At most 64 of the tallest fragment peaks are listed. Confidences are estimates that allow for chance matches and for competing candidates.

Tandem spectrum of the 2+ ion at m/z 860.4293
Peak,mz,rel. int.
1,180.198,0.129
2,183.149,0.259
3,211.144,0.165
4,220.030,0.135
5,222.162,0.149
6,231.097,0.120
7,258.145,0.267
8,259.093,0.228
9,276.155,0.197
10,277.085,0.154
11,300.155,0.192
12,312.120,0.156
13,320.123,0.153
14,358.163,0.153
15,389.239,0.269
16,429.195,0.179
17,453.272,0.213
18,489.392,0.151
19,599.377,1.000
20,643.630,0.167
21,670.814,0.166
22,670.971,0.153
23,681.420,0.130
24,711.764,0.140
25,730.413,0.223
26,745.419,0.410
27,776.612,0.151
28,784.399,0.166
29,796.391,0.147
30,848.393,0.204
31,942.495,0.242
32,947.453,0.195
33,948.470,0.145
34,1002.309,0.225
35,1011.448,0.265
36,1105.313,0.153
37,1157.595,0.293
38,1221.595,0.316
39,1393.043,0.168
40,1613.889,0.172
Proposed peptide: AVEEATLM[Oxidation]EMPLLEK
Posterior probability: 90%
Precursor mass error: -1.8 ppm
Matched intensity: 35%
Bond coverage: 6 of 14
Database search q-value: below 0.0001
Order taken from the database: A1-E3, A5-E9, P11-L12, E14-K15
Annotation:
- y2 +EK, 276.155
- y3 +L, 389.239
- y5 +PL, 599.377
- y6 +M, 730.413
- b3 +AVE, 300.155
- b4 +E, 429.195
- y2-H2O, 258.145
- y8-CH4SO, 942.495
- VEE internal, 358.163
- PLLE internal, 453.272

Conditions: Origin (species): Chlorobaculum tepidum TLS. Conditions of this sample: material: whole cell lysate; time: 20 hours post incubation. The proteins underwent trypsin digestion. For these spectra the fragmentation method was HCD.